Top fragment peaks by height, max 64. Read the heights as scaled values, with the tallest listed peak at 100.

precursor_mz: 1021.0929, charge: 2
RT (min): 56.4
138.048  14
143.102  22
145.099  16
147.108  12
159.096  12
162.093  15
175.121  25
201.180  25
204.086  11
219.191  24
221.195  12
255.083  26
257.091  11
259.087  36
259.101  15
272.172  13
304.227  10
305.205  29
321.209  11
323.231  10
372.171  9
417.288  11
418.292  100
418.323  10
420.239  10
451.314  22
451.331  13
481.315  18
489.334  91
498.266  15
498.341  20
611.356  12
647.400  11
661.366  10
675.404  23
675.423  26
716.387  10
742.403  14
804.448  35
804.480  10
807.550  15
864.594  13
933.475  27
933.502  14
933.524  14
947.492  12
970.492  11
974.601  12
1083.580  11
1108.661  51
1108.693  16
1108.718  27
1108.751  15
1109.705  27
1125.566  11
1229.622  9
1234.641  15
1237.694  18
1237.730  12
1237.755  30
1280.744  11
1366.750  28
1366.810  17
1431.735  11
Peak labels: 175.121: y1 +R; 498.341: y4 +PLI; 807.550: y7 +PVL; 1108.693: y10 +PFG; 1237.730: y11 +E; 1366.750: y12 +E; 418.292: b1 +[iTRAQ8plex]-I; 489.334: b2 +A; 675.404: b3 +W; 804.448: b4 +E; 933.502: b5 +E; 1234.641: b8 +PFG; 481.315: y4-NH3; 611.356: internal-PFGPVL
Likeliest peptide: [iTRAQ8plex]-IAWEEPFGPVLPLIR, probability 0.99
Chemical formula: C92[13C]7H153N22[15N]O23
Theoretical neutral mass: 2040.1715 Da
Error: -0.1 ppm
Backbone bonds with an ion: 8 of 14
Stretches of unproven order: P6-G8, P9-L11, P12-I14

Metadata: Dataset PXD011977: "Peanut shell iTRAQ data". The sample was sourced from Arachis hypogaea. Experimental condition: run type: fraction series; material: shell; extract: high-pH reversed-phase peptide fraction; itraq channels: mixed treatment conditions. Digestion: trypsin. Acquired on TripleTOF 5600.